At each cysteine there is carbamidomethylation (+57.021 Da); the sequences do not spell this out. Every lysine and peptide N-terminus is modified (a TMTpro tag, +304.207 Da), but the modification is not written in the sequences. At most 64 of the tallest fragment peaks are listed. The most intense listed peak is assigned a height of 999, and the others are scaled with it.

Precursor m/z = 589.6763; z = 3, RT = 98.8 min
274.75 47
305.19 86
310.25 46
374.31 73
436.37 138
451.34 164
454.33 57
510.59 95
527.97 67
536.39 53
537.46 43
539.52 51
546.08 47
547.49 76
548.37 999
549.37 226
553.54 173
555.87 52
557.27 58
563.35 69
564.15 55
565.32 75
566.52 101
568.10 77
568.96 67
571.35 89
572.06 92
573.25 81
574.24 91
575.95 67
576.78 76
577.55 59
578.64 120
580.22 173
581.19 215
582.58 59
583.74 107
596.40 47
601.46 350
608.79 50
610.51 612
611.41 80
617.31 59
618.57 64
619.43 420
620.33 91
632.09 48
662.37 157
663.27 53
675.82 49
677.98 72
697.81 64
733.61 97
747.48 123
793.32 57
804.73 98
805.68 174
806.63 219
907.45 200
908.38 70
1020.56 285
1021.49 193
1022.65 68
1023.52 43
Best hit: AATAQNIMNPK
How sure: 0.95
Other candidates: n/a
Formula: C64[13C]14H133N17[15N]4O22S; Calculated mass: 1766.0006 Da; Precursor error: +3.7 ppm; Matched intensity: 47%; Bond coverage: 4 of 10; Source protein: Ankyrin repeat and SAM domain-containing protein 4B (ANKS4B, Q8N8V4); Organism: Homo sapiens; Measured neutral mass: 1766.007 Da; Stretches of unproven order: A1-A4, N6-M8, N9-P10
Marked peaks:
374.31 b5++
451.34 y1+
548.37 y2+ or b3+
553.54 b8++
583.74 precursor-H2O+++
601.46 b9-H2O++ or b4-H2O+
610.51 y8++ or b9++
619.43 b4+
620.33 b4+ isotope
662.37 y3+
663.27 y3+ isotope
747.48 b5+
1020.56 y6+
1021.49 y6+ isotope

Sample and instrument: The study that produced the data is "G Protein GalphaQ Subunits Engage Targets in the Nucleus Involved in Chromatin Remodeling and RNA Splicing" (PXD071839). The origin of the sample is Homo sapiens. Sample conditions: strain: HEK293A; material: cells; extract: streptavidin pulldown of biotinylated proteins; multiplexed conditions: Galphaq(Q209L)-TurboID, Galphaq(wild type)-TurboID, TurboID-CaaX control. Enzymatic digestion was performed using trypsin. Instrument: Orbitrap Fusion, CID. Fragment tolerance: 0.5 m/z.